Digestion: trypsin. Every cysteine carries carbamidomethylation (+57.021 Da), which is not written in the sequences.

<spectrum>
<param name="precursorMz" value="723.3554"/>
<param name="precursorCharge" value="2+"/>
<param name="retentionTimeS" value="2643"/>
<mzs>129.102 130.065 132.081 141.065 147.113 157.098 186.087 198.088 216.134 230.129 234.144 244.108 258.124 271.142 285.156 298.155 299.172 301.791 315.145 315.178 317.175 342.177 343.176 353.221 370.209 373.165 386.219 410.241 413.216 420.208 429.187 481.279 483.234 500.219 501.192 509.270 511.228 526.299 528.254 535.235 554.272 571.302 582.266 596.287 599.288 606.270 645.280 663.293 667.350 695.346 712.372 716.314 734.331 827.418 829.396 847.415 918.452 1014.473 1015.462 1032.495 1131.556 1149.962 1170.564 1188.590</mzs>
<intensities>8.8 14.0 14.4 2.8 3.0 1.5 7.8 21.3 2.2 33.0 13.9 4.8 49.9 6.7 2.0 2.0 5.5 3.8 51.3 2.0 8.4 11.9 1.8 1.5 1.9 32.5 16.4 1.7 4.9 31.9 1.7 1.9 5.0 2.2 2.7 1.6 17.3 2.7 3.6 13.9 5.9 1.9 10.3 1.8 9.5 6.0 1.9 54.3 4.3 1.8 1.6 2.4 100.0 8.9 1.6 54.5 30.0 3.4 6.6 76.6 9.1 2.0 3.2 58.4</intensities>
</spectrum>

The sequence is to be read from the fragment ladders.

Precursor m/z 723.3554 at 2+ works out to 1444.696 Da neutral mass.

y ladder from the C-terminus, baseline water + proton = 19.018:
y1 147.113: +128.095 = K
y2 234.144: +87.031 = S
y 420.208: +186.064 = a gap consistent with W, or A + D, or E + G
y 535.235: +115.027 = D
y 606.270: +71.035 = A
y 663.293: +57.023 = G
y 734.331: +71.038 = A
y 847.415: +113.084 = L/I
y 918.452: +71.037 = A
y 1032.495: +114.043 = N
y 1131.556: +99.061 = V
y 1188.590: +57.034 = G
Gap between the last y ion and the whole peptide (MH+): 257.11 = a gap consistent with A + W, or E + Q

b ions read from the N-terminal end; the starting point is a proton (1.007):
b2 258.124: +257.117 = a gap consistent with A + W, or E + Q
b3 315.145: +57.021 = G
b5 528.254: +213.109 = a gap consistent with G + R, or N + V
b6 599.288: +71.034 = A
b7 712.372: +113.084 = L/I

These singly charged ions give only part of the sequence: [257.117]GVNALAGAD[186.064]SK. Mass does not tell L from I, so L stands for either.

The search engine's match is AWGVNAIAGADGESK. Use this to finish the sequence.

The gap of 257.117 is AW, calculated 257.116.
The gap of 186.064 is GE, calculated 186.064.
The peptide's calculated mass is 1444.695 Da.

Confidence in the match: almost certain
Peaks accounted for: y1 = 147.113, y2 = 234.144, y4 = 420.208, y5 = 535.235, y6 = 606.270, y7 = 663.293, y8 = 734.331, y9 = 847.415, y10 = 918.452, y11 = 1032.495, y12 = 1131.556, y13 = 1188.590, b2 = 258.124, b3 = 315.145, b5 = 528.254, b6 = 599.288, b7 = 712.372, y1-18 = 129.102, y2-18 = 216.134, y7-18 = 645.280, y8-18 = 716.314, y9-18 = 829.396, y11-17 = 1015.462, y13-18 = 1170.564, b5-17 = 511.228, b6-17 = 582.266, b7-17 = 695.346, a2 = 230.129, a6 = 571.302, int. GV = 157.098, int. NA = 186.087, int. WG = 244.108, int. GVN = 271.142, int. VNA = 285.156, int. NAI = 299.172, int. GVNA = 342.177, int. WGV = 343.176, int. NAIA = 370.209